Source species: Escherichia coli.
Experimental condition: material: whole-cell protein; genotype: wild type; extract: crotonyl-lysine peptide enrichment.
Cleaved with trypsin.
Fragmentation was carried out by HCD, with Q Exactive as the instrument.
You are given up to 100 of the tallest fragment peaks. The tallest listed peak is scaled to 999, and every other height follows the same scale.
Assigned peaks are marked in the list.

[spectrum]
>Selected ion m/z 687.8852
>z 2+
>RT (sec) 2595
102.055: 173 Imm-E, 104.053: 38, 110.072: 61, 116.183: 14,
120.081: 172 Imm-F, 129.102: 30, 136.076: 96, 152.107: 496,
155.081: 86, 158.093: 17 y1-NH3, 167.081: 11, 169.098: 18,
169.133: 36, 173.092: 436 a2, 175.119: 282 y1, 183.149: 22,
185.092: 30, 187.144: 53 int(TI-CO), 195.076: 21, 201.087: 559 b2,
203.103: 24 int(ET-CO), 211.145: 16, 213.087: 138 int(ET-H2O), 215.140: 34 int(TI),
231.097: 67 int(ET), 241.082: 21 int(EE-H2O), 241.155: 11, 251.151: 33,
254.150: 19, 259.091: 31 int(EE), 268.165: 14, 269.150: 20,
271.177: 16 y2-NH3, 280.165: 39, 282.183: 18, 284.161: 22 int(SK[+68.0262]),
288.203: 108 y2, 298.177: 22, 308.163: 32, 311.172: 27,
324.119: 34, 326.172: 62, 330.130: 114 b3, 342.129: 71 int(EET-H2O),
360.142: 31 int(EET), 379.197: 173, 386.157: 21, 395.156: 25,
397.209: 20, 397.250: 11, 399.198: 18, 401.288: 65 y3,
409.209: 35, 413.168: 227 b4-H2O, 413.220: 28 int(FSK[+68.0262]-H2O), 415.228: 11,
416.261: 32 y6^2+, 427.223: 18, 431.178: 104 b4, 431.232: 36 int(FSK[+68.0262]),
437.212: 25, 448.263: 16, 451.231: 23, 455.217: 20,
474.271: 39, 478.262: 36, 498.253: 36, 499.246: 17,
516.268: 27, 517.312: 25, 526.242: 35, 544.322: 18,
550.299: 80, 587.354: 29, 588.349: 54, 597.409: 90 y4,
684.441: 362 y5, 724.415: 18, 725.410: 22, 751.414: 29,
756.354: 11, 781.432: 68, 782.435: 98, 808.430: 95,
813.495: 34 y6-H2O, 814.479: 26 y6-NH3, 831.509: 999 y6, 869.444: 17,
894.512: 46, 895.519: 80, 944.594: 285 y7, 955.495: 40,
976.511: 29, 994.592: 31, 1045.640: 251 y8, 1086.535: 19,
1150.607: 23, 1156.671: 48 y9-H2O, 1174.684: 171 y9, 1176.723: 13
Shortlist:
#1 AEETIFSK[+68.0262]IIR [0.99]
Modified residues: crotonylation on K8 | Formula: C63H103N15O19 | Calculated monoisotopic mass: 1373.7555 Da | Error: +0.3 ppm | Share of listed intensity explained: 65% | Cleavages seen: 9 of 10 | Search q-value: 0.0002 | Source protein: Purine nucleoside phosphoramidase (hinT, P0ACE8) | Measured neutral mass: 1373.756 Da
Likely also present: IHAEVPLSEMFGYATQLR, charge 3, m/z 688.02; its peaks: b2 at 251.151; b4 at 451.231; y4 at 517.312; b5 at 550.299; y5 at 588.349; y6 at 751.414; y7 at 808.430; y8 at 955.495; b9 at 976.511; y9 at 1086.535